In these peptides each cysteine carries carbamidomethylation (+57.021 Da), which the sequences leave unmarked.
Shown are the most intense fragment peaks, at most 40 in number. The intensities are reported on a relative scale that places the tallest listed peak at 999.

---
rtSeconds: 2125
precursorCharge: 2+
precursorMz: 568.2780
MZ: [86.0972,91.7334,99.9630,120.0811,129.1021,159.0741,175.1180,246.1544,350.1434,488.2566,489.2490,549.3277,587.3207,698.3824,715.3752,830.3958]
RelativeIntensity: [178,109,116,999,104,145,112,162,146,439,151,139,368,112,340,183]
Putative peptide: ASFDQVNQAR (high)
PTMs: none; Theoretical neutral mass: 1134.5418 Da; Mass error: -0.3 ppm; Protein match: DNA ligase (ligA, Q97QT2); Position in protein: 170-179; Organism: Streptococcus pneumoniae; Observed mass: 1134.541 Da; Order not shown by the fragments: A1-S2, N7-Q8
Fragment annotation: y1 175.1180 | y2 246.1544 | y4 488.2566 | y5 587.3207 | y6 715.3752 | y7 830.3958 | y8++ 489.2490 | b2 159.0741 | imm F 120.0811

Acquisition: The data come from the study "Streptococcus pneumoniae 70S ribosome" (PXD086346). The sample material stems from Streptococcus pneumoniae TIGR4. The sample: strain: TIGR4; material: purified 70S ribosome; extract: in-gel trypsin digest, three gel slices. Proteins were cut into peptides with trypsin. The peptides were measured on Q Exactive HF.